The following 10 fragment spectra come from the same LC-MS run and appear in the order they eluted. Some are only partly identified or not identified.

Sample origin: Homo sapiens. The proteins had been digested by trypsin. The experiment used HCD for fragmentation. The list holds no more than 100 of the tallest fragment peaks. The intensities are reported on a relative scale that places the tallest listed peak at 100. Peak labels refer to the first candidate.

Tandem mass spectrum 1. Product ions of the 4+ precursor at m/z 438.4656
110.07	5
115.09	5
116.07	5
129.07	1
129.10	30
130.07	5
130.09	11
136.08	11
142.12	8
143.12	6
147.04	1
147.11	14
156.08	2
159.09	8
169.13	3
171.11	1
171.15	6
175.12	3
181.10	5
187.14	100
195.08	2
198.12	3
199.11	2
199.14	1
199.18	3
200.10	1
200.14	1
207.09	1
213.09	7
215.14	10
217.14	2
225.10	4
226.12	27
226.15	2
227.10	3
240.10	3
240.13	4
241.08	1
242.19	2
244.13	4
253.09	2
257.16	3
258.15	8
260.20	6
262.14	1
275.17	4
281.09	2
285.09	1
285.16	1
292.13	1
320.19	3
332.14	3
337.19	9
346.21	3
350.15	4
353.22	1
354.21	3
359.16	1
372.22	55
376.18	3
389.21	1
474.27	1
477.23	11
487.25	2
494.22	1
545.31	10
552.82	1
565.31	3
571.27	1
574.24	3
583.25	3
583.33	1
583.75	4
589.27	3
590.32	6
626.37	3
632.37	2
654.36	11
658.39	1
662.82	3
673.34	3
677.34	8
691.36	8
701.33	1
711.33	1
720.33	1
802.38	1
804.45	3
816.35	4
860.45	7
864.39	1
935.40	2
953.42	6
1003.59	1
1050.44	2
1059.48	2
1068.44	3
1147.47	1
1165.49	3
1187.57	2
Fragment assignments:
ion	m/z
imm H	110.07
y1-H2O	129.10
y1-NH3	130.09
y1	147.11
imm W	159.09
a2	187.14
internal-PQ-CO	198.12
internal-PN[Deamidated]	213.09
b2	215.14
internal-N[Deamidated]H-CO	225.10
internal-PQ	226.12
y4^2+	244.13
internal-N[Deamidated]H	253.09
y2-H2O	257.16
y2-NH3	258.15
y2	275.17
internal-PN[Deamidated]H	350.15
y3-H2O	354.21
y3	372.22
y4	487.25
y10^2+	662.82
y5	673.34
y11-H2O^2+	711.33
y11^2+	720.33
y6	802.38
y8	1059.48
y9	1187.57
Sequence: TIPN[Deamidated]HKEQEWDPQK [almost certain]
Error: +0.6 ppm

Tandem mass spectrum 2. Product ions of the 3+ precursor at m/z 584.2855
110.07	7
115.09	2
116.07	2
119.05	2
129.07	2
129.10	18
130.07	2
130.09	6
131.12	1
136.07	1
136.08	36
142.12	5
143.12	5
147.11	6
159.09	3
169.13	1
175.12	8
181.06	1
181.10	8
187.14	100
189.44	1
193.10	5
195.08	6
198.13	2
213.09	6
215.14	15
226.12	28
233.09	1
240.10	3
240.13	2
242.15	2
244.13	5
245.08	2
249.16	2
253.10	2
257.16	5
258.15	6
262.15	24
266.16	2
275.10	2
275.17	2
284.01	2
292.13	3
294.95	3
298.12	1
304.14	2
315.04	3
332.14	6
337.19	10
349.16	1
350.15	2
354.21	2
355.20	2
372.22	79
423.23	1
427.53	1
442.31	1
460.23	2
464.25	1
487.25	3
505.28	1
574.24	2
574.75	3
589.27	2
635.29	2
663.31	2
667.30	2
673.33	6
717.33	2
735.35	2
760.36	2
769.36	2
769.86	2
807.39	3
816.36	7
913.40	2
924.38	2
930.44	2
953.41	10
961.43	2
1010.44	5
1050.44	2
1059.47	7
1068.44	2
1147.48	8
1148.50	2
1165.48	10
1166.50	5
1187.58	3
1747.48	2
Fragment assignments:
ion	m/z
imm H	110.07
y1-H2O	129.10
y1-NH3	130.09
y1	147.11
imm W	159.09
a2	187.14
internal-PQ-CO	198.13
internal-PN[Deamidated]	213.09
b2	215.14
internal-PQ	226.12
y4^2+	244.13
internal-N[Deamidated]H	253.10
y2-H2O	257.16
y2-NH3	258.15
internal-HK	266.16
y2	275.17
internal-PN[Deamidated]H	350.15
y3-H2O	354.21
y3-NH3	355.20
y3	372.22
y4	487.25
y5	673.33
y7-NH3	913.40
y7	930.44
y8	1059.47
y9	1187.58
Sequence: TIPN[Deamidated]HKEQEWDPQK [almost certain]
Error: +1.4 ppm

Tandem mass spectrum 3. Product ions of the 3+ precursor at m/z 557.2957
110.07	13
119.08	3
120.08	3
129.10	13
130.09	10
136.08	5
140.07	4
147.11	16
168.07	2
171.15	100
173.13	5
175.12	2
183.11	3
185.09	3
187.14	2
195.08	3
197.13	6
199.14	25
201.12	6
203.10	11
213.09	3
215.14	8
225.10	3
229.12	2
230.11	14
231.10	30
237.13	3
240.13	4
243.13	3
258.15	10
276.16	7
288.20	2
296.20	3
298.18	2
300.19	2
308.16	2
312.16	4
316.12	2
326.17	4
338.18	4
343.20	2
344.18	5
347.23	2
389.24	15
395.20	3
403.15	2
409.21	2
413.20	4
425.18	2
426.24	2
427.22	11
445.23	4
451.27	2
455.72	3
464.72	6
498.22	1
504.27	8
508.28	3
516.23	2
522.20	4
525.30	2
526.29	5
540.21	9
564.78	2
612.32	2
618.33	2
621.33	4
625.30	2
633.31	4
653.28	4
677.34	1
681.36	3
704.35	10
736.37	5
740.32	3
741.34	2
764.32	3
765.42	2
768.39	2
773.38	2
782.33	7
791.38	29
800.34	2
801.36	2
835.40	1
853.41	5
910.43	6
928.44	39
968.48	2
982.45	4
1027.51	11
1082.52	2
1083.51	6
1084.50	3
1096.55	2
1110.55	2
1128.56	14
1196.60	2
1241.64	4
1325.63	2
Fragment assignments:
ion	m/z
imm H	110.07
y1-H2O	129.10
y1-NH3	130.09
y1	147.11
a2	171.15
internal-VT-CO	173.13
internal-VT-H2O	183.11
internal-IT-CO	187.14
internal-IT-H2O	197.13
b2	199.14
internal-VT	201.12
internal-TQ[Deamidated]-CO	203.10
internal-TQ[Deamidated]-H2O	213.09
internal-IT	215.14
internal-HS	225.10
internal-DL	229.12
internal-TQ[Deamidated]	231.10
internal-VH	237.13
internal-Q[Deamidated]I	243.13
y2-H2O	258.15
y2	276.16
b3	300.19
internal-AED	316.12
internal-TQ[Deamidated]I-H2O	326.17
internal-TVH	338.18
internal-TQ[Deamidated]I	344.18
y3	389.24
internal-SAED	403.15
internal-HSAE	425.18
internal-TQ[Deamidated]IT	445.23
internal-ITVH	451.27
y8-H2O^2+	455.72
y8^2+	464.72
y4	504.27
y10^2+	564.78
y11-H2O^2+	612.32
y11^2+	621.33
y5	633.31
y6	704.35
y13^2+	736.37
y7	791.38
y8-H2O	910.43
y8	928.44
y9	1027.51
y10-H2O	1110.55
y10	1128.56
y11	1241.64
Sequence: VVTQ[Deamidated]ITVHSAEDLEK [highly likely]; alternatively VVTQITVHSAEDLEK via the M+1 peak [less likely]
Deamidation and a 13C precursor both add about 1 Da.
Error: +4.9 ppm

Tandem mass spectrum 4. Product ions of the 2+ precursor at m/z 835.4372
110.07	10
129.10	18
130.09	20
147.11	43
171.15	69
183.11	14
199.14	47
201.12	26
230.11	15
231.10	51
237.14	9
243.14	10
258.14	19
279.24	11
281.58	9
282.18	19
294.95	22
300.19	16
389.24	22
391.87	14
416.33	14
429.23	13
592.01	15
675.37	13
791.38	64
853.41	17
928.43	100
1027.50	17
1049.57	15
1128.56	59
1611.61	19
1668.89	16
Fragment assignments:
ion	m/z
imm H	110.07
y1-H2O	129.10
y1-NH3	130.09
y1	147.11
a2	171.15
internal-VT-H2O	183.11
b2	199.14
internal-VT	201.12
internal-TQ[Deamidated]	231.10
internal-VH	237.14
internal-Q[Deamidated]I	243.14
y2-H2O	258.14
b3-H2O	282.18
b3	300.19
y3	389.24
b4	429.23
y7	791.38
y8	928.43
y9	1027.50
y10	1128.56
Sequence: VVTQ[Deamidated]ITVHSAEDLEK [almost certain]
Error: +1.7 ppm

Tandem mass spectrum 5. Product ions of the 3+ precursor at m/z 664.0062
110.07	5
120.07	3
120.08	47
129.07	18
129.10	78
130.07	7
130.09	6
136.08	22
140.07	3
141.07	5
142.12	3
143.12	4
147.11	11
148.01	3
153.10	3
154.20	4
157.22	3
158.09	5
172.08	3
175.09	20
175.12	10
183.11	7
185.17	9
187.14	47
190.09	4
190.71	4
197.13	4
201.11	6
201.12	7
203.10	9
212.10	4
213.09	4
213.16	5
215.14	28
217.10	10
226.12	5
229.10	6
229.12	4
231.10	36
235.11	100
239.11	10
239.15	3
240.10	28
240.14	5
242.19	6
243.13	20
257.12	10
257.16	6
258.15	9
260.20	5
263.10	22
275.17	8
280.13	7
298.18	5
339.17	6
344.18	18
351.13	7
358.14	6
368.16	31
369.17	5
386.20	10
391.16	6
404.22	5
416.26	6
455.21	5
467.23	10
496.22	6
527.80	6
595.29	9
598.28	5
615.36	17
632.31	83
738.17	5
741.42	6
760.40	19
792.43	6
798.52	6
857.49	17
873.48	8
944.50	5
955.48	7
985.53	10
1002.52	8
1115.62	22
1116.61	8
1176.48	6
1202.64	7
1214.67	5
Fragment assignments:
ion	m/z
imm F	120.08
y1-H2O	129.10
y1-NH3	130.09
y1	147.11
a2	235.11
y2-H2O	257.16
y2-NH3	258.15
b2	263.10
y2	275.17
internal-PME	358.14
y3-H2O	386.20
b3	391.16
y3	404.22
y5	632.31
y6	760.40
y7	873.48
y8	1002.52
y9	1115.62
y10	1214.67
Sequence: DFQQQQVLELKPMEQK via the M+1 peak [less likely]; alternatively DFQQQ[Deamidated]QVLELKPMEQK [less likely]; alternatively DFQQQQ[Deamidated]VLELKPMEQK [less likely]; alternatively DFQQ[Deamidated]QQVLELKPMEQK [less likely]

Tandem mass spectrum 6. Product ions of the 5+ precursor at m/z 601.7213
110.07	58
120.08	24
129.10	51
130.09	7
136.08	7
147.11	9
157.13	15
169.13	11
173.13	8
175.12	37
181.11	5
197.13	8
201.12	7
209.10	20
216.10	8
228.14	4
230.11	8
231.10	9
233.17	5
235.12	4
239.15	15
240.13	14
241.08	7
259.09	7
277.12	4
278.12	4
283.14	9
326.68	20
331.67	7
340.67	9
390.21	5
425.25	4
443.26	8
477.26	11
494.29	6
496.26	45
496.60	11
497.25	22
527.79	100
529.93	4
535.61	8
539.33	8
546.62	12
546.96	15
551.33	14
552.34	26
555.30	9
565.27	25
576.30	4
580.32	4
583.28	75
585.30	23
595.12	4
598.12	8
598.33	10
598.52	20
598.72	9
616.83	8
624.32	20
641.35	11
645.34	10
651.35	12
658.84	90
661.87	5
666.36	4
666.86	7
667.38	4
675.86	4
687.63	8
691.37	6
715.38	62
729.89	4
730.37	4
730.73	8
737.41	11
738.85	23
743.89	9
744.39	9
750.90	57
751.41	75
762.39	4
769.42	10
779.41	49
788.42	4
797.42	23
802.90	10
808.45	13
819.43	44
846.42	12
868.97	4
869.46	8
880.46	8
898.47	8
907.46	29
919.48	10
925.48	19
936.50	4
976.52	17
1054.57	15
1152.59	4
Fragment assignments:
ion	m/z
imm H	110.07
imm F	120.08
imm Y	136.08
internal-PV-CO	169.13
internal-TV-CO	173.13
y1	175.12
internal-HA-CO	181.11
internal-PV	197.13
internal-TV	201.12
internal-HA	209.10
internal-NT	216.10
internal-VQ	228.14
internal-TQ	230.11
a2	231.10
b2-H2O	241.08
b2	259.09
b6-H2O^2+	340.67
b7-H2O^2+	390.21
internal-KNTV	443.26
y11^3+	477.26
y3	494.29
b4-H2O	496.26
y8^2+	527.79
y13^3+	546.62
y13^3+ iso1	546.96
y9-H2O^2+	576.30
b5-H2O	583.28
y9^2+	585.30
parent-H2O^5+	598.12
parent-NH3^5+	598.33
y4-NH3	624.32
y4	641.35
y16^3+	651.35
y10^2+	658.84
b12-NH3^2+	675.86
y11^2+	715.38
y5-NH3	737.41
b13-H2O^2+	743.89
b13-NH3^2+	744.39
y12^2+	750.90
y12^2+ iso1	751.41
a7	769.42
b7-H2O	779.41
b14^2+	788.42
b7	797.42
y6-NH3	808.45
y13^2+	819.43
y14^2+	868.97
b8-H2O	907.46
y15^2+	919.48
b8	925.48
y7-NH3	936.50
y16^2+	976.52
y8	1054.57
y9-NH3	1152.59
Sequence: EEVRSPVQKNTVHAIFDTQAIFYRR [almost certain]
Error: +0.7 ppm

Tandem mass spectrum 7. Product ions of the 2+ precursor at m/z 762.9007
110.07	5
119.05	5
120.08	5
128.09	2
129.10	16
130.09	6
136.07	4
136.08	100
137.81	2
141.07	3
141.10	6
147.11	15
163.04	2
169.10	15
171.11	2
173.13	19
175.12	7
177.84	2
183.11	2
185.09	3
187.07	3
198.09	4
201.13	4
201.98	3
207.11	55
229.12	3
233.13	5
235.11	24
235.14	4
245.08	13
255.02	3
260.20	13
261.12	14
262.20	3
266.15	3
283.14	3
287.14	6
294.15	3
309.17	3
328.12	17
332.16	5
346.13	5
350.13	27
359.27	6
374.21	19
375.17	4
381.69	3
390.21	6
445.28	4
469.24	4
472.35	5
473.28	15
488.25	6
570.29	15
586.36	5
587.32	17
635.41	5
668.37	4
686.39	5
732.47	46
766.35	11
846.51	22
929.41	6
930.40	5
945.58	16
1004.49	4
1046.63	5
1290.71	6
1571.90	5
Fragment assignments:
ion	m/z
y1-H2O	129.10
y1-NH3	130.09
imm Y	136.08
y1	147.11
internal-TV-CO	173.13
internal-TV-H2O	183.11
internal-AN[Deamidated]	187.07
internal-TV	201.13
a2	207.11
internal-PY-CO	233.13
b2	235.11
internal-N[Deamidated]E	245.08
y2	260.20
internal-PY	261.12
internal-N[Deamidated]ET-H2O	328.12
internal-N[Deamidated]ET	346.13
b3	350.13
y3	359.27
internal-PYL	374.21
internal-NPY	375.17
y4	472.35
internal-PYLV	473.28
internal-NPYL	488.25
internal-PYLVI	586.36
y5	635.41
y6	732.47
y7	846.51
y8	945.58
y9	1046.63
y11	1290.71
Sequence: YAN[Deamidated]ETVNPYLVIK [almost certain]
Error: -0.2 ppm

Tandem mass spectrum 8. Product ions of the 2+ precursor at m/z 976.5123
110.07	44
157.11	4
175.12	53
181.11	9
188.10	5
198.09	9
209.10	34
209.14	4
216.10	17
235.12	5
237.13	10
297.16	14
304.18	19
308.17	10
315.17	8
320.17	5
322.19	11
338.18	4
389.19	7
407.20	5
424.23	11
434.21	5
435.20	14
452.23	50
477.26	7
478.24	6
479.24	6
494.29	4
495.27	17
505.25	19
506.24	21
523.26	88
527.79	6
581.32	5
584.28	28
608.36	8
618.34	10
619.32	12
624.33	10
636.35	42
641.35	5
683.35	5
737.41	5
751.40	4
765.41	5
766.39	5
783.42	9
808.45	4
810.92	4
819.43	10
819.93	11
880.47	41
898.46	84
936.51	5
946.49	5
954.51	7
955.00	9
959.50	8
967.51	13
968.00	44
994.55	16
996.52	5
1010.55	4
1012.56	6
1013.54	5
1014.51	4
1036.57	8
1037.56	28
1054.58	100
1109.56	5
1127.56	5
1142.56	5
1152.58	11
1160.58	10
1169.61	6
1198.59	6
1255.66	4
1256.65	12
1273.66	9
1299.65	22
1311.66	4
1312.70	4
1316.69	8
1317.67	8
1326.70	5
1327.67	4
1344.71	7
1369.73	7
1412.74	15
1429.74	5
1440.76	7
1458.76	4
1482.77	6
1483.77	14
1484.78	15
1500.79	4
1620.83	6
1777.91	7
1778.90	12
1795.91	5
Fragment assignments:
ion	m/z
imm H	110.07
y1-H2O	157.11
y1	175.12
internal-HA-CO	181.11
a2	188.10
b2-H2O	198.09
internal-HA	209.10
b2	216.10
internal-VH	237.13
b3-H2O	297.16
internal-VHA	308.17
b3	315.17
internal-YR	320.17
internal-HAI	322.19
internal-TVH	338.18
a4	424.23
b4-H2O	434.21
b4-NH3	435.20
b4	452.23
y3-NH3	477.26
y3	494.29
a5	495.27
b5-H2O	505.25
b5-NH3	506.24
b5	523.26
y8^2+	527.79
a6	608.36
b6-H2O	618.34
b6-NH3	619.32
y4-NH3	624.33
b6	636.35
y4	641.35
y5-NH3	737.41
b7-H2O	765.41
b7-NH3	766.39
b7	783.42
y6-NH3	808.45
y13-NH3^2+	810.92
y13^2+	819.43
y13^2+ iso1	819.93
b8	898.46
y7-NH3	936.51
parent-H2O^2+	967.51
parent-NH3^2+	968.00
y8-H2O	1036.57
y8-NH3	1037.56
y8	1054.58
b10-H2O	1109.56
b10	1127.56
y9-NH3	1152.58
y9	1169.61
b11	1198.59
y10-NH3	1299.65
b12	1311.66
y10	1316.69
y11-NH3	1412.74
y11	1429.74
b13	1458.76
y12-H2O	1482.77
y12-NH3	1483.77
y12-NH3 iso1	1484.78
y12	1500.79
y13-NH3	1620.83
b15	1777.91
b15 iso1	1778.90
Sequence: NTVHAIFDTQAIFYRR [almost certain]
Error: +1.9 ppm

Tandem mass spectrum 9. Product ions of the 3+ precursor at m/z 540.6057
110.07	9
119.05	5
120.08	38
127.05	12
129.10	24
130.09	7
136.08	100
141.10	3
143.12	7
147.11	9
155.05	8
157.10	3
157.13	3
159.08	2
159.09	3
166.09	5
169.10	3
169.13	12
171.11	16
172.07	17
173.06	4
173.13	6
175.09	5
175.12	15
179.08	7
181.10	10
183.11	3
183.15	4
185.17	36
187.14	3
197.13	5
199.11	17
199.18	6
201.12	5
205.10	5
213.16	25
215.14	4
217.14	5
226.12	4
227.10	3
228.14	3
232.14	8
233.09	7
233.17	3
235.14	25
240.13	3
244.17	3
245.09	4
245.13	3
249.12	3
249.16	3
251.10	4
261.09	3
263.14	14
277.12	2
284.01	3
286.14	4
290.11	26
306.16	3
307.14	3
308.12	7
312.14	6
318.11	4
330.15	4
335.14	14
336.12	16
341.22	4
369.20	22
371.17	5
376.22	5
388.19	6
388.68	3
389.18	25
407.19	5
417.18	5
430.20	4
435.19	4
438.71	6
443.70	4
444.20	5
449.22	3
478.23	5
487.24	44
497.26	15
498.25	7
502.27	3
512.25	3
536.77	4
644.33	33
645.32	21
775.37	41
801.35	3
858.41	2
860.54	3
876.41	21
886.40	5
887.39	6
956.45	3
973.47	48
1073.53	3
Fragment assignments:
ion	m/z
imm H	110.07
imm F	120.08
imm Y	136.08
b2-H2O	155.05
internal-VP-CO	169.13
internal-PT-CO	171.11
b2	173.06
y1	175.12
internal-PT-H2O	181.10
internal-VL-CO	185.17
internal-VP	197.13
internal-PT	199.11
internal-TM-CO	205.10
internal-VL	213.16
y2	232.14
internal-TM	233.09
internal-YV-CO	235.14
internal-YV	263.14
a3	308.12
internal-PTM-H2O	312.14
b3-H2O	318.11
internal-PTM	330.15
b3	336.12
y3	369.20
internal-YVL	376.22
y6^2+	388.19
a4	407.19
b4-H2O	417.18
b4	435.19
y7^2+	438.71
y8-H2O^2+	478.23
y8^2+	487.24
y4	497.26
y9^2+	536.77
y5	644.33
y6	775.37
y7-H2O	858.41
y7	876.41
y8-NH3	956.45
y8	973.47
Sequence: GN[Deamidated]YVLVPTMFQHGR [almost certain]
Error: +1.6 ppm

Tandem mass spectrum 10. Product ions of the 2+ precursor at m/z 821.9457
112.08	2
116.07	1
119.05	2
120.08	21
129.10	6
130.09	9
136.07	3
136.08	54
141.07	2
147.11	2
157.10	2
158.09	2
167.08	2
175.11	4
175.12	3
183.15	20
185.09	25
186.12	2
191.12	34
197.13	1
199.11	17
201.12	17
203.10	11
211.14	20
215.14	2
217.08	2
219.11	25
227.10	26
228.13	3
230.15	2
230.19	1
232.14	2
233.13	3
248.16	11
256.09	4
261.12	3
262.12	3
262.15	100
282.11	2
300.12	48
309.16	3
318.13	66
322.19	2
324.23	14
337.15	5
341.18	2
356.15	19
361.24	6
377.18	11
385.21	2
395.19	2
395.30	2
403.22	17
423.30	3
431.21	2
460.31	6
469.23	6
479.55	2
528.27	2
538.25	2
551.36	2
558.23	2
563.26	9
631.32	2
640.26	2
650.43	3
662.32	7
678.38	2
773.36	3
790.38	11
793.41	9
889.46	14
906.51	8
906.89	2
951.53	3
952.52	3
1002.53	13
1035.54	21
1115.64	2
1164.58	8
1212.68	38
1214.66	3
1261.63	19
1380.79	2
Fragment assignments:
ion	m/z
y1-NH3	158.09
a2	175.11
y1	175.12
internal-IP-CO	183.15
b2-H2O	185.09
b2	203.10
internal-IP	211.14
internal-TD	217.08
internal-VQ	228.13
y2	262.15
b3-H2O	300.12
b3	318.13
internal-IPI	324.23
y3	377.18
a4	403.22
internal-PIIV	423.30
b4	431.21
b5	528.27
internal-PIIVQ	551.36
y4	563.26
internal-PIIVQV	650.43
y5	662.32
y6-NH3	773.36
y6	790.38
y7	889.46
y8	1002.53
y9	1115.64
y10	1212.68
Sequence: TTDIPIIVQVWN[Deamidated]SR [almost certain]
Error: +2.6 ppm